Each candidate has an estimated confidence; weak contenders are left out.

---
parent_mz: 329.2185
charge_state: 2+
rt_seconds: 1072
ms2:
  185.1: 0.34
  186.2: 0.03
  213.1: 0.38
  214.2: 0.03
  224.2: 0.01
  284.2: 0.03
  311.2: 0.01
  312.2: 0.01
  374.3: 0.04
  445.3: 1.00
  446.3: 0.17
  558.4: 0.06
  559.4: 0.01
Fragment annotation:
ion	m/z
y4	374.3
y5	445.3
y6	558.4
b2	213.1
b3	284.2
a2	185.1
y5 isotope	446.3
y6 isotope	559.4
Sequences that fit:
#1 VIAGVAK | firm
Mass error: +0.5 ppm | Matched intensity: 96% | Backbone bonds with an ion: 3 of 6 | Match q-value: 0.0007

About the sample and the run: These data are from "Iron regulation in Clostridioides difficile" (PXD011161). The biological source of the sample is Clostridioides difficile 050-P50-2011. Sample conditions: material: cells (cytoplasmic proteome); genotype: wild type; treatment: high iron; dose: 15 µM iron; time: exponential growth phase; medium: Clostridium difficile minimal medium (CDMM). Enzyme used for proteolysis: trypsin. For these measurements the instrument was LTQ Orbitrap Elite and fragmentation was done by CID. MS2 resolution: low (0.5 m/z tolerance).